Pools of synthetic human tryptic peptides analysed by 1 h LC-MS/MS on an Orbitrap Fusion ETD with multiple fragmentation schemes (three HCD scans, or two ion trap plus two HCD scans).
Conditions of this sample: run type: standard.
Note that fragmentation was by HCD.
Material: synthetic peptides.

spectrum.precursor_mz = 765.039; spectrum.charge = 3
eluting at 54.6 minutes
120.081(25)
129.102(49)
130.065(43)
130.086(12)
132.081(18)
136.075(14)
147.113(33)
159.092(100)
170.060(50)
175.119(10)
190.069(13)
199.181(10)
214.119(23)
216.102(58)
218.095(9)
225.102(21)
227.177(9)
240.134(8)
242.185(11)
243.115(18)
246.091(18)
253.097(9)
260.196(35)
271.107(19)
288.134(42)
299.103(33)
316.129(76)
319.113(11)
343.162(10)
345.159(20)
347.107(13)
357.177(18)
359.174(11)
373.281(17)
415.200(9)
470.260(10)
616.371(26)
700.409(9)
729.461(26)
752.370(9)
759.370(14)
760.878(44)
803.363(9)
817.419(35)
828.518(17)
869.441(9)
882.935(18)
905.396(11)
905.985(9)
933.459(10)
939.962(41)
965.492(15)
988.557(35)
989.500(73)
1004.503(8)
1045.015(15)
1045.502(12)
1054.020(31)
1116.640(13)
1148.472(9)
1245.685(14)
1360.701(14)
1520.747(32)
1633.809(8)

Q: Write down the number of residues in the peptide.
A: The peptide is 18 residues long.

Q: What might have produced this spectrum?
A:
1. WEVNMIC[Carbamidomethyl]DEKC[Carbamidomethyl]VINELLK (99%)

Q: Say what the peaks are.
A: 159.09 is imm W, 316.13 is b2, 989.50 is y16 2+, 129.10 is y1-H2O, 760.88 is y12 2+, 288.13 is a2, 939.96 is y15 2+, 817.42 is y13 2+, 988.56 is y8, 260.20 is y2, 147.11 is y1, 1520.75 is y12, 1054.02 is y17 2+, 616.37 is y5, 729.46 is y6, 214.12 is int. VN, 345.16 is int. VNM, 882.94 is y14 2+, 357.18 is int. INE, 246.09 is int. NM, 828.52 is y7, 373.28 is y3, 1045.02 is y17-H2O 2+, 759.37 is parent-NH3 3+, 1245.69 is y10, 1360.70 is y11, 1116.64 is y9, 130.09 is y1-NH3, 1045.50 is y17-NH3 2+, 242.19 is y2-H2O, 359.17 is int. NMI, 343.16 is int. EVN, 199.18 is int. LL-CO, 470.26 is int. INEL, 218.10 is int. NM-CO, 752.37 is y12-NH3 2+, 415.20 is b3, 227.18 is int. LL, 1633.81 is y13

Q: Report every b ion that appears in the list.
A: b2 and b3.

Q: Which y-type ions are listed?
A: y1, y2, y3, y5, y6, y7, y8, y9, y10, y11, y12, y13, y14, y15, y16 and y17.

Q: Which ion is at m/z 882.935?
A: That's y14 2+ at m/z 882.935, in other words the last 14 residues (MICDEKCVINELLK), charge 2+.

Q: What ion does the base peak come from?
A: The annotation at m/z 159.092 is imm W, which stands for the immonium ion of tryptophan.